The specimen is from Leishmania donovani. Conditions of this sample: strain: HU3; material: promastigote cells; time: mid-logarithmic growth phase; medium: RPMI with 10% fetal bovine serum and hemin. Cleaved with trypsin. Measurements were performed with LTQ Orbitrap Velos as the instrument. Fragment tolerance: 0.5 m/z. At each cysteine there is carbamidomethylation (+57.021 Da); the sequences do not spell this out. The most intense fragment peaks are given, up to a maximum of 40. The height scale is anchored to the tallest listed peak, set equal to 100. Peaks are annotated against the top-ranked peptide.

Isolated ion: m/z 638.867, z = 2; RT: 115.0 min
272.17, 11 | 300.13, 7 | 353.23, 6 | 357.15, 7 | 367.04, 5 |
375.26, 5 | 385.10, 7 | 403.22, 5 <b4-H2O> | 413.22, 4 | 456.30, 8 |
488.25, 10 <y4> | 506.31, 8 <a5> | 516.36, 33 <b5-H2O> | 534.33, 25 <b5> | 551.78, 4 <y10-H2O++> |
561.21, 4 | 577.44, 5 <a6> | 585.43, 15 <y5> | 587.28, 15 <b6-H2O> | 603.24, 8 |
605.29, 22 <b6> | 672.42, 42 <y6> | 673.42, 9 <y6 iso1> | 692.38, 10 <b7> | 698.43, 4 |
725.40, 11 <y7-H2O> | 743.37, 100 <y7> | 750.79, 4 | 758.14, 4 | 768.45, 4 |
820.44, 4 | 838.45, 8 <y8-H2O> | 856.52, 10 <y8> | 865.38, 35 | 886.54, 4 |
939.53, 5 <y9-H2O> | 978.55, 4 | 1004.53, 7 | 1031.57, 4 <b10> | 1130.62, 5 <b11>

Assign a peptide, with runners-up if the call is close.
GVYTLASPEIVK - confident, 99%

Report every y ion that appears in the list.
y4, y5, y6, y7 and y8.

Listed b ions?
b5, b6, b7, b10 and b11.